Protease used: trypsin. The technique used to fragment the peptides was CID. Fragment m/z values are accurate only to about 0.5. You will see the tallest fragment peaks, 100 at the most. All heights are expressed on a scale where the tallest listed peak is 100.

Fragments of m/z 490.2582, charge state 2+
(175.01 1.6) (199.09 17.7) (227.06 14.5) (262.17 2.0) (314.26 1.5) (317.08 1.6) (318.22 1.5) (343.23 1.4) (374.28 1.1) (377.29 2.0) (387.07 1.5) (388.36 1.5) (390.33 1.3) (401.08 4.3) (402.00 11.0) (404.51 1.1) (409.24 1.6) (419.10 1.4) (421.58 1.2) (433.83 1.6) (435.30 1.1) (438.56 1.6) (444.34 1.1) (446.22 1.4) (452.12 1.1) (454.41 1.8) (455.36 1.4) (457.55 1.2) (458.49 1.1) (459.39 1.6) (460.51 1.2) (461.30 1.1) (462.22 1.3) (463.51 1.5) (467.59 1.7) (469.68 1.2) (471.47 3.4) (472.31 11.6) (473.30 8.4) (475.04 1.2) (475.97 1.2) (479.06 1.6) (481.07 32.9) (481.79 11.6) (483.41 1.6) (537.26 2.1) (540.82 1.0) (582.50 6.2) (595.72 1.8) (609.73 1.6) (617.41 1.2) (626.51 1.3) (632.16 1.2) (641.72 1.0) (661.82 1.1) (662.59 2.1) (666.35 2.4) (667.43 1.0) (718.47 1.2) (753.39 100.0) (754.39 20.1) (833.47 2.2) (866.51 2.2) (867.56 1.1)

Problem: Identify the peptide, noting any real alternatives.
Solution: LISEQFDK, 0.99

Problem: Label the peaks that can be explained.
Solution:
a2: 199.09
b2: 227.06
y2: 262.17
y6++: 377.29
precursor-H2O++: 481.07
y4: 537.26
y5: 666.35
y5 M+1: 667.43
y6: 753.39
y6 M+1: 754.39
b7: 833.47
y7: 866.51
y7 M+1: 867.56

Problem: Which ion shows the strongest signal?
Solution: That peak, m/z 753.39, is y6: the last 6 residues (SEQFDK), charge 1+.